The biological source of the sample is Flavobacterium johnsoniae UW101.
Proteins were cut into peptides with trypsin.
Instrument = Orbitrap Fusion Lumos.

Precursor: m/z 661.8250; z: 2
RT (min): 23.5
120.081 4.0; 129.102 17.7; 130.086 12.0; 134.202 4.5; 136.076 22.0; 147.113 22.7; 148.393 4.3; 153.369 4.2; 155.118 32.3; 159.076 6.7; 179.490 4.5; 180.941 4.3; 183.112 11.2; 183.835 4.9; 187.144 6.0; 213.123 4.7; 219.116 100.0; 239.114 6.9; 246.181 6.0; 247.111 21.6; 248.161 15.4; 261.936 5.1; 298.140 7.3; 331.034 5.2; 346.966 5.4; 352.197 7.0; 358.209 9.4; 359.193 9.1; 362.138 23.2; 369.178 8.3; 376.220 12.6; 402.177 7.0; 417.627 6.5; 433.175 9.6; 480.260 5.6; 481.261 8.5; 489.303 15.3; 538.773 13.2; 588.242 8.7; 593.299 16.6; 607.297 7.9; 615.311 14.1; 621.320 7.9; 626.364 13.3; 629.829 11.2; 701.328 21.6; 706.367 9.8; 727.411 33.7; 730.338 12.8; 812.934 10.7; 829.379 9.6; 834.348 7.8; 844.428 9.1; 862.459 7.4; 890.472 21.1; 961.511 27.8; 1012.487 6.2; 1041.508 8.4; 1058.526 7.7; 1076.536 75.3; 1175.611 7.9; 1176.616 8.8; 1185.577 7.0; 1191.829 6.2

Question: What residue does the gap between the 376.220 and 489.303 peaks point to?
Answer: The residue matching the gap of 113.083 is leucine or isoleucine (L/I), residue mass 113.084.

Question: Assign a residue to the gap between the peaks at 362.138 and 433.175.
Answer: The gap equals 71.037 and corresponds to alanine (A), which has a residue mass of 71.037.

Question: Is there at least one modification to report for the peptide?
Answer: Yes, list oxidation on M1.

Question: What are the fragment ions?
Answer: 147.113 y1+, 248.161 y2+, 376.220 y3+, 489.303 y4+, 626.364 y5+, 727.411 y6+, 890.472 y7+, 961.511 y8+, 481.261 y8++, 1076.536 y9+, 538.773 y9++, 1175.611 y10+, 247.111 b2+, 362.138 b3+, 433.175 b4+, 834.348 b7+, 129.102 y1-H2O+, 130.086 y1-NH3+, 358.209 y3-H2O+, 359.193 y3-NH3+, 1058.526 y9-H2O+, 183.112 b2-CH4SO+, 298.140 b3-CH4SO+, 369.178 b4-CH4SO+, 219.116 a2+, 629.829 precursor-CH4SO++, 239.114 int(TH), 352.197 int(THI), 402.177 int(YTH), 480.260 int(THIQ), 136.076 imm. Y, 1176.616 y10+ isotope

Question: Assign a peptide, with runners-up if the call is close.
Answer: {"M[+15.9949]VDAYTHIQTK": "99%"}